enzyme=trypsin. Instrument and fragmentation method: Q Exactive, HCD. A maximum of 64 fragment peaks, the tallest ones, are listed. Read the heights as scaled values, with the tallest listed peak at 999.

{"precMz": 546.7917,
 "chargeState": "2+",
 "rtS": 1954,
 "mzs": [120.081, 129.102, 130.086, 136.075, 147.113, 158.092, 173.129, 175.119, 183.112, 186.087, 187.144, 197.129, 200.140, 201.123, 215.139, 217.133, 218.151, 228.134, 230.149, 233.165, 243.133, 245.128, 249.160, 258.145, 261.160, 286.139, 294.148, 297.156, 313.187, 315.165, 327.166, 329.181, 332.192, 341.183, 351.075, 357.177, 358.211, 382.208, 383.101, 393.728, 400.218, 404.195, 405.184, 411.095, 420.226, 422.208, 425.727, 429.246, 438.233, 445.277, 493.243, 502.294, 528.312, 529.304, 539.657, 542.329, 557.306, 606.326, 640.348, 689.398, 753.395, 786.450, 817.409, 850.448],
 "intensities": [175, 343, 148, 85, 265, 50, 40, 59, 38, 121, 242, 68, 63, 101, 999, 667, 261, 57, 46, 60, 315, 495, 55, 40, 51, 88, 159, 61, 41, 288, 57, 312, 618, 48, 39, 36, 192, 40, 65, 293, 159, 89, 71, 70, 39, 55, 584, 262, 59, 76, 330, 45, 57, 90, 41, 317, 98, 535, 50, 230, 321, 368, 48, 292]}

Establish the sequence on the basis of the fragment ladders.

Precursor at m/z 546.7917 and 2+, hence neutral mass 1091.569 Da.

y ladder (C-terminus first), start = water + proton (19.018):
y1 147.113: +128.095 = K
y2 294.148: +147.035 = M(+15.99)
y3 422.208: +128.060 = Q
y4 493.243: +71.035 = A
y5 606.326: +113.083 = L/I
y6 753.395: +147.069 = F
y7 850.448: +97.053 = P
Whole peptide (MH+) minus the last y ion: 242.13 = a gap consistent with E + L/I, or K + N

Together the steps give (242.13 Da)PFLAQM(ox)K, with each open stretch written as its mass. Mass does not tell L from I, so L stands for either.

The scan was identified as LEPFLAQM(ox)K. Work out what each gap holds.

LE accounts for the 242.13 gap (calc. 242.127).
Total: 1091.569 Da calculated, 1091.569 Da from the precursor.

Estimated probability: 0.99
Fragment matches: 147.113 (y1); 294.148 (y2); 422.208 (y3); 493.243 (y4); 606.326 (y5); 753.395 (y6); 850.448 (y7); 425.727 (y7++); 243.133 (b2); 129.102 (y1-H2O); 130.086 (y1-NH3); 230.149 (y2-CH4SO); 404.195 (y3-H2O); 405.184 (y3-NH3); 429.246 (y4-CH4SO); 542.329 (y5-CH4SO); 689.398 (y6-CH4SO); 786.450 (y7-CH4SO); 393.728 (y7-CH4SO++); 215.139 (a2); 313.187 (internal LAQ); 358.211 (internal PFL); 557.306 (internal PFLAQ); 120.081 (imm(F))